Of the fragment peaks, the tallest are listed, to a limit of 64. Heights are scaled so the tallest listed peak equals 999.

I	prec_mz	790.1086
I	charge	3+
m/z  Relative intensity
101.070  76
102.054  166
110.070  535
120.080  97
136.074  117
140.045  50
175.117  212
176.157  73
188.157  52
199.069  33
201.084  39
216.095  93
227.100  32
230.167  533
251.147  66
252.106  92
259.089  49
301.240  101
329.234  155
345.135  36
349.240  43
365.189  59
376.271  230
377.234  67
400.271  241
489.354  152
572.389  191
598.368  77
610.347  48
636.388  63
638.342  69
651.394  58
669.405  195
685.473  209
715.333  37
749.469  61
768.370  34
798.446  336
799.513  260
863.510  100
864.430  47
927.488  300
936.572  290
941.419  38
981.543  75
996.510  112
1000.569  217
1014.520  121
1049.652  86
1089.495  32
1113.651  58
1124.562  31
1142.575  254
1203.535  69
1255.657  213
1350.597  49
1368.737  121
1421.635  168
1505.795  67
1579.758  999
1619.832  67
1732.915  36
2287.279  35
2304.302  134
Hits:
1. (tmt)-VAPTAEESQIIHNLM(ox)LK(tmt) [secure, 99%]
PTMs: a TMT 6/10/11-plex tag on the N-terminus, oxidation on M15 and a TMT 6/10/11-plex tag on K17
Elemental formula: C99[13C]8H180N24[15N]2O31S
Error: -8.3 ppm
Matched intensity: 70%
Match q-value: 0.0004
Protein match: HotDog ACOT-type domain-containing protein (NEMVEDRAFT_v1g181769, A7RTL6)
Order not fixed by the main ion series: P3-T4
Ions assigned: [(101.07, "imm(Q)"), (102.05, "imm(E)"), (110.07, "imm(H)"), (201.08, "internal AE"), (216.10, "internal SQ"), (230.17, "tag ion"), (251.15, "internal IH"), (252.11, "internal HN"), (259.09, "internal EE"), (301.24, "a1"), (329.23, "b1"), (345.14, "internal ESQ"), (365.19, "internal IHN"), (376.27, "y1"), (400.27, "b2"), (489.35, "y2"), (572.39, "y3-CH4SO"), (598.37, "b4"), (636.39, "y3"), (651.39, "b5-H2O"), (669.41, "b5"), (685.47, "y4-CH4SO"), (749.47, "y4"), (798.45, "b6"), (799.51, "y5-CH4SO"), (863.51, "y5"), (927.49, "b7"), (936.57, "y6-CH4SO"), (996.51, "b8-H2O"), (1000.57, "y6"), (1014.52, "b8"), (1049.65, "y7-CH4SO"), (1113.65, "y7"), (1124.56, "b9-H2O"), (1142.58, "b9"), (1255.66, "b10"), (1368.74, "b11"), (1505.80, "b12"), (1619.83, "b13"), (1732.92, "b14")]

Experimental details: The sample was sourced from Nematostella vectensis. Conditions of this sample: material: decellularized mesoglea (extracellular matrix). Protease used: trypsin. Instrument: Q Exactive.